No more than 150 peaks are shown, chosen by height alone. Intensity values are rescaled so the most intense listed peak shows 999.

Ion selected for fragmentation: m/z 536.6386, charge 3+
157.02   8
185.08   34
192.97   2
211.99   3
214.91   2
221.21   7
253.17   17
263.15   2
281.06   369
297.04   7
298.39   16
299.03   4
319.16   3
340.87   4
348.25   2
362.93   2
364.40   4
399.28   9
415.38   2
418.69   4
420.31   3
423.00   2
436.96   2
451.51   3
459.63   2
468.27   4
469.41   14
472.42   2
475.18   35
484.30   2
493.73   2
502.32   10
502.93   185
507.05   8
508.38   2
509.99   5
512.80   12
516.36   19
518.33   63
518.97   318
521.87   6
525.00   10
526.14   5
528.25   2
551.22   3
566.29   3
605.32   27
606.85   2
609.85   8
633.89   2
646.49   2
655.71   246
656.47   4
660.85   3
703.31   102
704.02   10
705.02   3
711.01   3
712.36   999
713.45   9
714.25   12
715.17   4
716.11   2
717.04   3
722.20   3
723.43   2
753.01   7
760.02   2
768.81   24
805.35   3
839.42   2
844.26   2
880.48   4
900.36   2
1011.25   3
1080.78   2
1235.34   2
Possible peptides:
  ALLTELQALEEHLK (0.90)
Mods: none; Molecular formula: C72H122N18O23; Monoisotopic mass: 1606.8930 Da; Explained intensity: 52%; Observed mass: 1606.894 Da; Residues whose order the peaks leave open: A1-L2, L3-T4, E5-K14
Annotation: 712.36 = y12 2+ | 655.71 = y5 or y11 2+ | 703.31 = y12-H2O 2+ | 185.08 = b2 | 605.32 = y10 2+

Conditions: Material from Oryza sativa was analysed. Sample conditions: material: undifferentiated cultured cells; extract: tryptic digest. Protease: trypsin. What were the spectra measured on? LTQ Orbitrap. Fragment m/z values are accurate only to about 0.5.